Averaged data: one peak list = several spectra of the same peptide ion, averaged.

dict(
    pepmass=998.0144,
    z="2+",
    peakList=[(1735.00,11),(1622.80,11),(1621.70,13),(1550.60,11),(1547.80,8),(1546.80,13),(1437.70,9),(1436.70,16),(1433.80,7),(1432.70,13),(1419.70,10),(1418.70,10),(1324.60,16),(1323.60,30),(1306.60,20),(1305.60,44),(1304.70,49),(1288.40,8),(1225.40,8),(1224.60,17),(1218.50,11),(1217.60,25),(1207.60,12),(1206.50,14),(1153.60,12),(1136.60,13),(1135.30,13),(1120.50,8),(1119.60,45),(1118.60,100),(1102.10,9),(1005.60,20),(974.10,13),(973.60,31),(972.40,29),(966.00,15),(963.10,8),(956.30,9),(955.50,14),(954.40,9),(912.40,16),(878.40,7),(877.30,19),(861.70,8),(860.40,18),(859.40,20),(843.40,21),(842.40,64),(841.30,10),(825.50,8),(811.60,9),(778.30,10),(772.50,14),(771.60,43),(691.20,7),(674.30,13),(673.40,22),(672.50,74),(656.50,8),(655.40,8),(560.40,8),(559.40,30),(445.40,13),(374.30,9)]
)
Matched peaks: y_3 +LNK at 374.30; y_4 +A at 445.40; y_5 +N at 559.40; y_6 +L at 672.50; y_7 +V at 771.60; y_8 +A at 842.40; y_9 +Y at 1005.60; y_10 +I at 1118.60; y_11 +V at 1217.60; y_12 +S at 1304.70; y_13 +Q at 1432.70; y_14 +N at 1546.80; b_6 at 691.20; b_7 +S at 778.30; b_8 +V at 877.30; b_10 +IY at 1153.60; b_11 +A at 1224.60; b_12 +V at 1323.60; b_13 +L at 1436.70; b_14 +N at 1550.60; b_15 +A at 1621.70; b_16 +L at 1735.00; y_6-NH3 at 655.40; y_8-NH3 at 825.50; b_8-H2O at 859.40; b_9-H2O at 972.40; b_10-NH3 at 1136.60; b_11-H2O at 1206.50; b_13-H2O at 1418.70; b_13-NH3 at 1419.70; y_5+i at 560.40; y_6+i at 673.40; y_7+i at 772.50; y_8+i at 843.40; b_8+i at 878.40; y_10+i at 1119.60; b_11-H2O+i at 1207.60; y_11+i at 1218.50; b_11+i at 1225.40; y_12+i at 1305.60; b_12+i at 1324.60; y_13+i at 1433.80; b_13+i at 1437.70; y_14+i at 1547.80; b_15+i at 1622.80
Best match: TAEM[Oxidation]NQSVIYAVLNALNK (99%)
Mods: oxidation on M4; Molecular formula: C86H143N23O29S; Explained intensity: 80%; Cleavages seen: 13 of 17; Species: Schizosaccharomyces pombe

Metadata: Organism(s): Schizosaccharomyces pombe. The fragments were produced by CID. Fragment tolerance: 0.5 m/z.